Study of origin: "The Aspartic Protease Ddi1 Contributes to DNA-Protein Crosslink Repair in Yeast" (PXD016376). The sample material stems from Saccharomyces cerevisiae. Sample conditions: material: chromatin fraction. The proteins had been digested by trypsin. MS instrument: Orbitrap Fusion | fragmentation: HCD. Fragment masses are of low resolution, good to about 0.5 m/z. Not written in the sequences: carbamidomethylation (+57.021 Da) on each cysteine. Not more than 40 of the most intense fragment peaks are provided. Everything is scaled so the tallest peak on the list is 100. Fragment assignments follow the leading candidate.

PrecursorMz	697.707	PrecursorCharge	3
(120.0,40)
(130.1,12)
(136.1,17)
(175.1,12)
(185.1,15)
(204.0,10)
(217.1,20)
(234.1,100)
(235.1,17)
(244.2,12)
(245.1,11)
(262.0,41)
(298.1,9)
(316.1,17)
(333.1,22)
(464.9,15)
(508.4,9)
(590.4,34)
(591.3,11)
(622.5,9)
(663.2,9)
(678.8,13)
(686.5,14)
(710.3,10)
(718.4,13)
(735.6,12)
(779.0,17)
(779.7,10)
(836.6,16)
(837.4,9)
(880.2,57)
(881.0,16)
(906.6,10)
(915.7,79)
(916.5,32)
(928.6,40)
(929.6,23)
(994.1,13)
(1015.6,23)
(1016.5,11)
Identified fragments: 120.0 Imm-F, 130.1 y(1)-NH3, 234.1 a(2), 262.0 b(2), 316.1 b(3)-NH3, 333.1 b(3), 464.9 y(8)++, 508.4 y(9)++, 590.4 y(5), 591.3 y(5) M+1, 622.5 y(11)++, 718.4 y(6), 735.6 y(13)++, 779.0 y(14)++, 836.6 y(15)++, 880.2 y(16)++, 906.6 y(17)-H2O++, 915.7 y(17)++, 928.6 y(8), 929.6 y(8) M+1, 1015.6 y(9), 1016.5 y(9) M+1
Likeliest peptide: NFASDSLLDLSPIKPQFAK (0.99)
Modifications: none; Formula: C96H151N23O29; Monoisotopic mass: 2090.1048 Da; Share of listed intensity explained: 71%; Source protein: 3-isopropylmalate dehydrogenase (LEU2, P04173); Protein positions: 110-128; Protein's organism: Saccharomyces cerevisiae; Precursor neutral mass: 2090.099 Da; Termini: one end was not made by the enzyme